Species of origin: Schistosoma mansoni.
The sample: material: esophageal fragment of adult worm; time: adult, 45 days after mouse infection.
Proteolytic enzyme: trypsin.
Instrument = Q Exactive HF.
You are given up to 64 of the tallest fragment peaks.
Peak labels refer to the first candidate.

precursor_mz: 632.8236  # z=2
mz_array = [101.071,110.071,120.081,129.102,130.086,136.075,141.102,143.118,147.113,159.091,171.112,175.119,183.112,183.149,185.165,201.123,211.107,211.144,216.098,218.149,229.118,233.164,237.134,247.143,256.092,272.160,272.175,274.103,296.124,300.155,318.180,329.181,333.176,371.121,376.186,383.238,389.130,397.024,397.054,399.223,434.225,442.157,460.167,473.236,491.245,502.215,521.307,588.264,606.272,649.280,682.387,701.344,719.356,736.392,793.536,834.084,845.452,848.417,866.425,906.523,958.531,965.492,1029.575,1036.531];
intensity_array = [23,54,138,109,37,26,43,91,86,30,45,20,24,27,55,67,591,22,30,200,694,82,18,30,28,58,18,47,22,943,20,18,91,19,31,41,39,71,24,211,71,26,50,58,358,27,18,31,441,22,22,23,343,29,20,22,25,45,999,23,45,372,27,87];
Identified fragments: 866.425 = y8, 300.155 = b3, 229.118 = b2, 211.107 = b2-H2O, 606.272 = y6, 965.492 = y9, 491.245 = y5, 719.356 = y7, 399.223 = b4, 218.149 = y2, 120.081 = immonium F, 129.102 = y1-H2O, 143.118 = internal VA-CO, 333.176 = y3, 1036.531 = y10, 147.113 = y1, 434.225 = y4, 201.123 = a2, 473.236 = y5-H2O, 272.160 = a3, 274.103 = internal DGT, 848.417 = y8-H2O, 171.112 = internal VA, 389.130 = internal DGTD, 130.086 = y1-NH3, 588.264 = y6-H2O, 376.186 = internal FID, 247.143 = internal VF, 256.092 = internal DGT-H2O, 701.344 = y7-H2O, 318.180 = internal AVF
Candidate peptides:
- [Acetyl]-SVAVFIDGTDAK, very strong, 99%
Modifications: acetylation on the N-terminus
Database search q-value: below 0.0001
Taxon: Schistosoma mansoni
Neutral mass: 1263.633 Da
Residues the ladder does not order: S1-V2